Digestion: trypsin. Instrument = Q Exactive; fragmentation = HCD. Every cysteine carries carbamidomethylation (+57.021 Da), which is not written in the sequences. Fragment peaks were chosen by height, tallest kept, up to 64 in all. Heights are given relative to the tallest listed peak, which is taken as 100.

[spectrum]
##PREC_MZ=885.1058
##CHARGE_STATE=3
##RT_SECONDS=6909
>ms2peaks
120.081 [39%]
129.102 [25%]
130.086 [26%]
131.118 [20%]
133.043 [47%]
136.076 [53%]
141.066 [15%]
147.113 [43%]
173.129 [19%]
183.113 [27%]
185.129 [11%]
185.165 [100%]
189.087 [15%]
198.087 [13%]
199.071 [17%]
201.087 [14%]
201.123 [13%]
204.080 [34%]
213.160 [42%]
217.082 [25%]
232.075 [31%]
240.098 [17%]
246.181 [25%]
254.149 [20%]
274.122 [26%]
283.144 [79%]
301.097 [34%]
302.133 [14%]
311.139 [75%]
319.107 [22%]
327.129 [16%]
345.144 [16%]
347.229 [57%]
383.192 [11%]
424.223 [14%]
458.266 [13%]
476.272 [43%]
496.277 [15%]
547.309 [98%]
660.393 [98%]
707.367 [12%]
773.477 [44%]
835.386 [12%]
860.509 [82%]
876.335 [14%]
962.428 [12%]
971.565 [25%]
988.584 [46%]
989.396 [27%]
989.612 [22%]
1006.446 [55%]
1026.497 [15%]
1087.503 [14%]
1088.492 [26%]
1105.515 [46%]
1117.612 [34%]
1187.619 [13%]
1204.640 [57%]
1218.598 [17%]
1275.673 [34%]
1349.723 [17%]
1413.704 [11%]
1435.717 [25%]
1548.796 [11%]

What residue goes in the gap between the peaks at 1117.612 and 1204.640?
The interval measures 87.028 and matches serine (S), residue mass 87.032.

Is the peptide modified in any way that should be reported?
No, none.

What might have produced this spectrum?
VIGSDTFDNGVICASEQSIIAETVK
Reliability: 0.99

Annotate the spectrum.
  147.113 y_1
  246.181 y_2
  347.229 y_3
  476.272 y_4
  547.309 y_5
  660.393 y_6
  773.477 y_7
  860.509 y_8
  1117.612 y_10
  1204.640 y_11
  1275.673 y_12
  1435.717 y_13
  1548.796 y_14
  213.160 b_2
  835.386 b_8
  1006.446 b_10
  1105.515 b_11
  1218.598 b_12
  129.102 y_1-H2O
  130.086 y_1-NH3
  458.266 y_4-H2O
  1187.619 y_11-NH3
  1087.503 b_11-H2O
  1088.492 b_11-NH3
  185.165 a_2
  173.129 internal SI-CO
  183.113 internal SI-H2O
  185.129 internal IA
  189.087 internal DT-CO
  199.071 internal DT-H2O
  201.087 internal AE
  201.123 internal SI
  204.080 internal CA-CO
  217.082 internal DT
  232.075 internal CA
  274.122 internal IC
  301.097 internal CAS-H2O
  302.133 internal AET
  319.107 internal CAS
  120.081 imm(F)
  133.043 imm(C(cam))

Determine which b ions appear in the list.
b2, b8, b10, b11 and b12.

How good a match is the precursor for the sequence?
theoretical_mz=885.1057; error=+0.1 ppm.